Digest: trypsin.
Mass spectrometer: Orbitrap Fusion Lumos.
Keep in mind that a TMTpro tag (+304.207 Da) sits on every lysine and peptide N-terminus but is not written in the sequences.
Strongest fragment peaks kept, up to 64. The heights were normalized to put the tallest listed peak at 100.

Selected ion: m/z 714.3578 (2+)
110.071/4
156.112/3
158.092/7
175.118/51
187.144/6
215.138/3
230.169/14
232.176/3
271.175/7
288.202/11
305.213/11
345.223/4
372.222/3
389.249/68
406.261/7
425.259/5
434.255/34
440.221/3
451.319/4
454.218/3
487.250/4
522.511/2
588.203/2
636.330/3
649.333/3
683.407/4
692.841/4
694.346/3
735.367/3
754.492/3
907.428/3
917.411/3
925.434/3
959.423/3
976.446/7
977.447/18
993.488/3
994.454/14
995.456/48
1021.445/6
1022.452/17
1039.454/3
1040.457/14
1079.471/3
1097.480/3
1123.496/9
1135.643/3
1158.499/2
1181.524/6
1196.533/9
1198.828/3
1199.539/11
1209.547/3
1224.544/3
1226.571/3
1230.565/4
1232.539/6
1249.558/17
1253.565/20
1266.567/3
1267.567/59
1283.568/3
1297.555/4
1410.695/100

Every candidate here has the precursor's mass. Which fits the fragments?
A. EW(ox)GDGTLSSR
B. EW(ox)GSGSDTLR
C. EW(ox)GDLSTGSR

B. The counts of b and y ions that match are 5 for A, 8 for B and 5 for C.

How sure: 90%
Explained peaks:
158.09  y1-NH3+
175.12  y1+
271.18  y2-NH3+
288.20  y2+
305.21  tag ion
372.22  y3-NH3+
389.25  y3+
406.26  a1+
434.26  b1+
487.25  y4-NH3+
636.33  b2+
735.37  y7+
976.45  y9-H2O+
994.45  y9+
1021.45  b7-H2O+
1039.45  b7+